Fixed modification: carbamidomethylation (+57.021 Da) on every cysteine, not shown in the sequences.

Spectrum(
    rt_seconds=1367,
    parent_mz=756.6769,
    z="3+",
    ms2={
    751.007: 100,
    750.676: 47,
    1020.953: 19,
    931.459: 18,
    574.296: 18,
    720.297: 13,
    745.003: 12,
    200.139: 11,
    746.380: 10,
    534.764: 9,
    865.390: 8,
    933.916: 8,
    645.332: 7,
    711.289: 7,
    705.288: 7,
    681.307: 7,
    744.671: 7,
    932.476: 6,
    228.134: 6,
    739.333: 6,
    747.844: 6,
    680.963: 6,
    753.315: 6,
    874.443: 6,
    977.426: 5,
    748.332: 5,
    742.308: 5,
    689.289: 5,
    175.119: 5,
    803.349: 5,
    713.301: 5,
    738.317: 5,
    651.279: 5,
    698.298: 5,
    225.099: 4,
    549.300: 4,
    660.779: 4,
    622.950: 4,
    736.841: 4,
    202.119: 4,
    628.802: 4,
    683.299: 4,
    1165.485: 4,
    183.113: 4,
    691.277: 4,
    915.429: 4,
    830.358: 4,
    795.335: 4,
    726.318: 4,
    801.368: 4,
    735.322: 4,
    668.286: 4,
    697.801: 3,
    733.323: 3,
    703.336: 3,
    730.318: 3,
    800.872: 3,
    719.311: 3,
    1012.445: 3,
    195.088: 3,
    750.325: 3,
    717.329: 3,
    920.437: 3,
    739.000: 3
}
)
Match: QVSSHEQSESTHGQTAPSTGGR
Confidence in the match: 99%
Other possibilities: none
Calculated monoisotopic mass: 2267.0163 Da
Intensity explained: 64%
Source protein: Filaggrin (FLG, P20930)
Residues: 1444-1465
Observed mass: 2267.009 Da
Residues the ladder does not order: Q1-V2, S8-E9, S10-T11, P17-G21
Annotation: 175.119 (y1+), 574.296 (y6+), 645.332 (y7+), 746.380 (y8+), 874.443 (y9+), 931.459 (y10+), 534.764 (y11++), 628.802 (y13++), 736.841 (y15++), 800.872 (y16++), 865.390 (y17++), 933.916 (y18++), 1020.953 (y20++), 228.134 (b2+), 697.801 (b13++), 651.279 (b6-NH3+), 660.779 (b12-NH3++), 689.289 (b13-NH3++), 753.315 (b14-NH3++), 803.349 (b15-H2O++), 200.139 (a2+), 750.676 (precursor-H2O+++), 751.007 (precursor-NH3+++), 195.088 (int(HG)), 225.099 (int(SH)), 698.298 (b13++ isotope), 801.368 (y16++ isotope)

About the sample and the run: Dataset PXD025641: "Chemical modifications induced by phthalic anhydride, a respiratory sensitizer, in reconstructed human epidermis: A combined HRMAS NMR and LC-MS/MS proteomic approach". In terms of species, the sample is from Homo sapiens. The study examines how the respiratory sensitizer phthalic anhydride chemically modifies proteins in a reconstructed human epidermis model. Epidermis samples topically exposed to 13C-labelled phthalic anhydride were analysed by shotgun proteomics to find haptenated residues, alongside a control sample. Sample details: material: reconstructed human epidermis. Proteins were cut into peptides with trypsin. The experiment used Q Exactive HF as its mass spectrometer.